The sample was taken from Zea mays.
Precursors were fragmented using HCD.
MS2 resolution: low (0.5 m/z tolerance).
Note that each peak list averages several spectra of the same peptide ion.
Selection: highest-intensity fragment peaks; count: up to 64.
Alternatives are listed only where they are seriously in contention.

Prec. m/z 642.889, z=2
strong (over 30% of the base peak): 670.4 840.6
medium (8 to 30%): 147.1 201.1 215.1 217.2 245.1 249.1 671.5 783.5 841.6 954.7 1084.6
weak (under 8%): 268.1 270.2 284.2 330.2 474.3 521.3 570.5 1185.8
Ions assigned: y8 (840.6) | y6 (670.4) | y8 iso1 (841.6) | y7 (783.5) | y10 (1084.6) | b2 (201.1) | y6 iso1 (671.5) | y11 (1185.8)
Possible peptides:
1. VTMLGLVPSIVR: confident, 99%
Elemental formula: C58H105N15O15S
Theoretical neutral mass: 1283.7635 Da
Matched intensity: 64%
Cleavages seen: 5 of 11